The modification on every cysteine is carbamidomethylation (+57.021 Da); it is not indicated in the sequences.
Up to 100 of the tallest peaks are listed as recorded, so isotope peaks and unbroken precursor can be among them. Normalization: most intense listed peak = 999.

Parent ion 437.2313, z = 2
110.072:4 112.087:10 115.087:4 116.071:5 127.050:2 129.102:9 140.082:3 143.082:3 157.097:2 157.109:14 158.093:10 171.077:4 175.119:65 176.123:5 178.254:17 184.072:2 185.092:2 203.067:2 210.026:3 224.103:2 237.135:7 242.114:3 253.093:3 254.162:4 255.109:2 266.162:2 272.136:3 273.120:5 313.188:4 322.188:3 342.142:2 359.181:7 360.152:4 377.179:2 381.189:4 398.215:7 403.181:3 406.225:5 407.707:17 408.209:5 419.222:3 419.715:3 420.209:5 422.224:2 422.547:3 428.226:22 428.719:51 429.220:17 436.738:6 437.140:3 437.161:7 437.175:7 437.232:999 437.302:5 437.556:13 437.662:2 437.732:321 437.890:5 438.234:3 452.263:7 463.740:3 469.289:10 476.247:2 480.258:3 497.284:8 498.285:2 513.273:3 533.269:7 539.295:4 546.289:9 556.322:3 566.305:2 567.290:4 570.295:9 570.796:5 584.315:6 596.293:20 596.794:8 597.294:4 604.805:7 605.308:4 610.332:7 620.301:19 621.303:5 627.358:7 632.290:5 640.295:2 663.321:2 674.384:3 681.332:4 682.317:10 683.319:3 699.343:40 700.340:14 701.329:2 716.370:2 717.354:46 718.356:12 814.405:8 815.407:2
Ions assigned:
- y1, 175.119
- y3, 377.179
- y4, 476.247
- y5, 533.269
- y6, 620.301
- y7, 717.354
- y7++, 359.181
- b2, 254.162
- b4, 398.215
- b5, 497.284
- b6, 584.315
- b7, 699.343
- y1-H2O, 157.109
- y1-NH3, 158.093
- y2-H2O, 272.136
- y2-NH3, 273.120
- y3-NH3, 360.152
- b2-NH3, 237.135
- b4-NH3, 381.189
- b5-NH3, 480.258
- b6-H2O, 566.305
- b6-NH3, 567.290
- b7-H2O, 681.332
- b7-NH3, 682.317
- a5, 469.289
- a6, 556.322
- precursor-H2O++, 428.226
- precursor-NH3++, 428.719
- precursor++, 437.232
- int(GV-CO), 129.102
- int(GV), 157.097
- int(PS), 185.092
- int(SN(deam)), 203.067
- int(PSG-H2O), 224.103
- int(PSG), 242.114
- R-NH3 immonium, 112.087
- y1 isotope, 176.123
- precursor-NH3++ isotope, 429.220
- b5 isotope, 498.285
- y6 isotope, 621.303
- b7-NH3 isotope, 683.319
- b7 isotope, 700.340
- y7 isotope, 718.356
ID: RPSGVSN(deam)R (99%)
Mods: deamidation on N7
Chemical formula: C34H60N14O13
Calculated monoisotopic mass: 872.4464 Da
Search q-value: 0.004
Precursor neutral mass: 872.448 Da

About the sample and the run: The sample was prepared from Homo sapiens. Digested with trypsin. MS instrument: Orbitrap Fusion Lumos | fragmentation: HCD.